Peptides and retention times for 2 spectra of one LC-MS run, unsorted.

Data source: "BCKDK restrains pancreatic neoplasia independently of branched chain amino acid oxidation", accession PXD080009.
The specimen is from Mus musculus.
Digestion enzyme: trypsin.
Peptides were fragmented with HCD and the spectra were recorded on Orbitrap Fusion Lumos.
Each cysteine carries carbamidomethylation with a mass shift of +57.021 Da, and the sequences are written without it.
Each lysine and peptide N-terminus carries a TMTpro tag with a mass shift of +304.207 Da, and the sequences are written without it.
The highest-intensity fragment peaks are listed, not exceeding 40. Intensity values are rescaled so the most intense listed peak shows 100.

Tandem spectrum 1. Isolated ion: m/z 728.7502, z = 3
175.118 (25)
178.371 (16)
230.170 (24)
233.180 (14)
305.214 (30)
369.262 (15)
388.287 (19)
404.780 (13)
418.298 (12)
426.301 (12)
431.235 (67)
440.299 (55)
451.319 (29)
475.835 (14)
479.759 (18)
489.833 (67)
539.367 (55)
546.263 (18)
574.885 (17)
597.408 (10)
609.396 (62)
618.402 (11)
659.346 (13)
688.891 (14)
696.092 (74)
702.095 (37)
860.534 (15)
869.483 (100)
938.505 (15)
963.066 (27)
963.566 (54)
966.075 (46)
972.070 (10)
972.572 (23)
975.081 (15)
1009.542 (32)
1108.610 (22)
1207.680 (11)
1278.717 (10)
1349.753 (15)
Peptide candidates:
1. KAAVVAS[Phospho]PLLDQQR, probability 99%
Annotation:
175.118 (25) (y1)
178.371 (16) (unknown)
230.170 (24) (unknown)
233.180 (14) (unknown)
305.214 (30) (tag ion)
369.262 (15) (b1^2)
388.287 (19) (unknown)
404.780 (13) (b2^2)
418.298 (12) (unknown)
426.301 (12) (unknown)
431.235 (67) (y3)
440.299 (55) (b3^2)
451.319 (29) (unknown)
475.835 (14) (unknown)
479.759 (18) (unknown)
489.833 (67) (b4^2)
539.367 (55) (b5^2)
546.263 (18) (y4)
574.885 (17) (b6^2)
597.408 (10) (unknown)
609.396 (62) (b7-98^2)
618.402 (11) (unknown)
659.346 (13) (y5)
688.891 (14) (unknown)
696.092 (74) (precursor-98^3)
702.095 (37) (unknown)
860.534 (15) (unknown)
869.483 (100) (y7)
938.505 (15) (y8-98)
963.066 (27) (unknown)
963.566 (54) (unknown)
966.075 (46) (unknown)
972.070 (10) (unknown)
972.572 (23) (unknown)
975.081 (15) (unknown)
1009.542 (32) (y9-98)
1108.610 (22) (y10-98)
1207.680 (11) (y11-98)
1278.717 (10) (y12-98)
1349.753 (15) (y13-98)
Eluted at 91.0 min

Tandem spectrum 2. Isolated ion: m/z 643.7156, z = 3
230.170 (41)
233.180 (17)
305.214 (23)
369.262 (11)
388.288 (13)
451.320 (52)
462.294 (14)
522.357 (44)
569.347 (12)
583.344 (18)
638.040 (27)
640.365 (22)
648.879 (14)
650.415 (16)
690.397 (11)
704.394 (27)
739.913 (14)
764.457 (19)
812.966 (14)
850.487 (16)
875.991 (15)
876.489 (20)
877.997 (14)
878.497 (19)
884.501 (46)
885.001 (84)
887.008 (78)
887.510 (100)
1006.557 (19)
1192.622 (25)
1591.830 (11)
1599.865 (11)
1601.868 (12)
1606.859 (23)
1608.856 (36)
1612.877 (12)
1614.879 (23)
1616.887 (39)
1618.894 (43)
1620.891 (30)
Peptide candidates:
1. KGEGGQNQAK, probability 99%
Annotation:
230.170 (41) (unknown)
233.180 (17) (unknown)
305.214 (23) (tag ion)
369.262 (11) (b1^2)
388.288 (13) (unknown)
451.320 (52) (y1)
462.294 (14) (b3^2)
522.357 (44) (y2)
569.347 (12) (unknown)
583.344 (18) (b6^2)
638.040 (27) (precursor-17^3)
640.365 (22) (b7^2)
648.879 (14) (unknown)
650.415 (16) (y3)
690.397 (11) (unknown)
704.394 (27) (b8^2)
739.913 (14) (b9^2)
764.457 (19) (y4)
812.966 (14) (unknown)
850.487 (16) (unknown)
875.991 (15) (unknown)
876.489 (20) (unknown)
877.997 (14) (unknown)
878.497 (19) (unknown)
884.501 (46) (unknown)
885.001 (84) (unknown)
887.008 (78) (unknown)
887.510 (100) (unknown)
1006.557 (19) (y7)
1192.622 (25) (y9)
1591.830 (11) (unknown)
1599.865 (11) (unknown)
1601.868 (12) (unknown)
1606.859 (23) (unknown)
1608.856 (36) (unknown)
1612.877 (12) (unknown)
1614.879 (23) (unknown)
1616.887 (39) (unknown)
1618.894 (43) (unknown)
1620.891 (30) (unknown)
Eluted at 38.6 min